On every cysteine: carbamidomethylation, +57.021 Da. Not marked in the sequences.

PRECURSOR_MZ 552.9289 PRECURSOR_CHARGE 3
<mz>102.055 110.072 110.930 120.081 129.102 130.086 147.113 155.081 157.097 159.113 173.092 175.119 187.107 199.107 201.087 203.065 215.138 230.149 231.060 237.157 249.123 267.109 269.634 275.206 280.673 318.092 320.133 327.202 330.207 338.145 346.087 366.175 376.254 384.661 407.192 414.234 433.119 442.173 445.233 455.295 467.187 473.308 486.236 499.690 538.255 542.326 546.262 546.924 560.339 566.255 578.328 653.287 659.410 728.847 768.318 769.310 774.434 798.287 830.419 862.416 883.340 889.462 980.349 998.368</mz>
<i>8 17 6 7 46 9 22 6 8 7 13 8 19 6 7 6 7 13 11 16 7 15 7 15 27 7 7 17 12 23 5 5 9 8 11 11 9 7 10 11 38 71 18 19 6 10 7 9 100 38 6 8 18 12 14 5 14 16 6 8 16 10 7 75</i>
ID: AEHEVSDDDVSPTKK
Posterior probability: 99%
Runners-up: none close
PTMs: none
Monoisotopic mass: 1655.7639 Da
Precursor error: +0.6 ppm
Intensity explained: 89%
Backbone bonds with an ion: 13 of 14
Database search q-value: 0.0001
Protein match: Stomatal closure-related actin-binding protein 1 (AXG93_402s1170, A0A176WCP6)
Protein positions: 23-37
Protein's organism: Marchantia polymorpha
Fragment matches: y5 = 560.339, b9 = 998.368, y4 = 473.308, y1-H2O = 129.102, b5 = 566.255, b4 = 467.187, y5²⁺ = 280.673, b3 = 338.145, y1 = 147.113, b9²⁺ = 499.690, internal VS = 187.107, y6 = 659.410, y13³⁺ = 486.236, internal PTK = 327.202, imm H = 110.072, b8 = 883.340, y4²⁺ = 237.157, y2 = 275.206, internal EH = 267.109, y7 = 774.434, b7 = 768.318, a2 = 173.092, internal TK = 230.149, y13²⁺ = 728.847, y6²⁺ = 330.207, internal SPTK = 414.234, internal DD = 231.060, y4-H2O = 455.295, y8 = 889.462, y5-H2O = 542.326, y8²⁺ = 445.233, p-H2O³⁺ = 546.924, y3 = 376.254, internal SDDD = 433.119, y1-NH3 = 130.086, imm E = 102.055, b6 = 653.287, b7²⁺ = 384.661, b3-H2O = 320.133, y10²⁺ = 546.262, internal VS-CO = 159.113, b8²⁺ = 442.173, b2 = 201.087, b9-H2O = 980.349, internal SDD = 318.092, internal SD = 203.065, internal PT = 199.107, internal DDD = 346.087, internal HEV = 366.175

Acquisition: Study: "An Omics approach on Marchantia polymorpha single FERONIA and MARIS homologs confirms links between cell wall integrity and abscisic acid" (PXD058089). The sample comes from Marchantia polymorpha. Recorded for this sample: run type: fraction series; material: thallus with rhizoids; pooled conditions: Tak-1, Tak-2, Mpfer-1, Mpmri-1; extract: strong cation exchange fractionation; fraction: SCX fraction 6. Protein digestion was performed with trypsin. MS/MS on Q Exactive Plus, fragmentation by HCD.